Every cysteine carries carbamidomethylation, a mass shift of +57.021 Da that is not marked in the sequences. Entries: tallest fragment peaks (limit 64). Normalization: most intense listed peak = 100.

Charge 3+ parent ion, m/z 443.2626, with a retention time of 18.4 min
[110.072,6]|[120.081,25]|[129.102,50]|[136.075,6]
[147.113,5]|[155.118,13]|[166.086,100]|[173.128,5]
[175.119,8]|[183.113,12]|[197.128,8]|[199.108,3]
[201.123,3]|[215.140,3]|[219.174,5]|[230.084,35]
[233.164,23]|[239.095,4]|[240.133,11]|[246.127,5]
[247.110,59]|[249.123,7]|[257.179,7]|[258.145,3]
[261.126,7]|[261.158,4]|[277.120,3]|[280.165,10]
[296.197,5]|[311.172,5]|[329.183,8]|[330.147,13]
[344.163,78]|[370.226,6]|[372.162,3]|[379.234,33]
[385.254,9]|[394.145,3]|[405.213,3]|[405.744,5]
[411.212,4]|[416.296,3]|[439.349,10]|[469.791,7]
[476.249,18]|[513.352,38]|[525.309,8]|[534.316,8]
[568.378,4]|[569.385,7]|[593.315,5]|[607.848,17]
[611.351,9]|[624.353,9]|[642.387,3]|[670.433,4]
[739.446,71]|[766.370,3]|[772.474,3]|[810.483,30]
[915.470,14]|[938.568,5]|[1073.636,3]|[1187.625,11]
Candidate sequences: {"IFEKAPEPLRK": 0.99}
Intensity explained: 39%; Cleavages seen: 9 of 10; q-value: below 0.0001; Protein: RNA helicase (SMACR_02354, A0A8S8ZYB8); Organism: Sordaria macrospora; Observed mass: 1326.766 Da
Peak annotations: Imm-F at 120.08, y1-H2O at 129.10, y1 at 147.11, a2 at 233.16, y4^2+ at 257.18, b2 at 261.16, EKA-H2O internal at 311.17, EKA internal at 329.18, y6^2+ at 370.23, FEK internal at 405.21, y7^2+ at 405.74, y3 at 416.30, y8^2+ at 469.79, FEKA internal at 476.25, y4 at 513.35, y9-H2O^2+ at 525.31, y9^2+ at 534.32, y10^2+ at 607.85, y5 at 642.39, y6 at 739.45, y7 at 810.48, y8 at 938.57

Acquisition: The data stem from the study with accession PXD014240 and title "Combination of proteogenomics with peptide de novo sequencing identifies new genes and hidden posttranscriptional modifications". Organism(s): Sordaria macrospora. Conditions of this sample: strain: R19027 (wild type); genotype: wild type; genome: PRJNA391581; material: mycelium; time: 7 days; medium: BMM liquid medium; method: trypsin digestion, pH 8. Proteolytic enzyme: trypsin.